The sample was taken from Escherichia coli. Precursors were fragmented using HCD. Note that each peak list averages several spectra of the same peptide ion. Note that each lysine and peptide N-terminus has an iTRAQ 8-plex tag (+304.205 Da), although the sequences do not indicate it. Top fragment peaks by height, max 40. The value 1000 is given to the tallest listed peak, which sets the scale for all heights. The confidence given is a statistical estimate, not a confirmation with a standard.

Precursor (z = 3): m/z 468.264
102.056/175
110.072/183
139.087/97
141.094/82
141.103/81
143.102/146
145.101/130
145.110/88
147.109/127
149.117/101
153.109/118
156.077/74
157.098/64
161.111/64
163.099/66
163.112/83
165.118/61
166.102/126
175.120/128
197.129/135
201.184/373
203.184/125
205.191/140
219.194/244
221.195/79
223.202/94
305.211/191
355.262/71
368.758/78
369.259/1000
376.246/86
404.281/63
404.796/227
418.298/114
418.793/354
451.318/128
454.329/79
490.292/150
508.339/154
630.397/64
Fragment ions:
ion	m/z
y1	451.32
y2	508.34
b1	376.25
b3	490.29
imm E	102.06
intact tag	305.21
ID: AGGFEEGK
Assignment confidence: very likely
Runners-up: n/a
Mods: only the fixed ones | Chemical formula: C48[13C]14H99N15[15N]2O19 | Calculated monoisotopic mass: 1401.7714 Da | Bonds covered: 4 of 7 | Source protein: Glutamine--tRNA ligase (glnS, P00962) | Location: 163-170 | Species: Escherichia coli